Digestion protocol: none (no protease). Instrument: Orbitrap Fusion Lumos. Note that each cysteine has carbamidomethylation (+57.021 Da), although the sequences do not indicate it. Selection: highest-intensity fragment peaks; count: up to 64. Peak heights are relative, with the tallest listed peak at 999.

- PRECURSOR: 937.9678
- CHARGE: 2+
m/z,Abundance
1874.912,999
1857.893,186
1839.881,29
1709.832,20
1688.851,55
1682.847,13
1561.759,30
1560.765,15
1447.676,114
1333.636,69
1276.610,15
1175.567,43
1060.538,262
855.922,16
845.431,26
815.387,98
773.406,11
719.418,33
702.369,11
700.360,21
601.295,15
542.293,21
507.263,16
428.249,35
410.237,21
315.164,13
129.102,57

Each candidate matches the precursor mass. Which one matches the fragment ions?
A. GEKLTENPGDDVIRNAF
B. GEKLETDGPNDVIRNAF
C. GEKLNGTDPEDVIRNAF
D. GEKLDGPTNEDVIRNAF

C, GEKLNGTDPEDVIRNAF. Matches among the b and y ions: 8 for A, 8 for B, 15 for C and 8 for D.

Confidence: 99%
What each peak is: y4 at 507.263 | y6 +VI at 719.418 | y9 +PED at 1060.538 | y10 +D at 1175.567 | y11 +T at 1276.610 | y12 +G at 1333.636 | y13 +N at 1447.676 | y14 +L at 1560.765 | y15 +K at 1688.851 | b3 +GEK at 315.164 | b4 +L at 428.249 | b5 +N at 542.293 | b7 +GT at 700.360 | b8 +D at 815.387 | b16 at 1709.832 | b4-H2O at 410.237 | precursor at 1874.912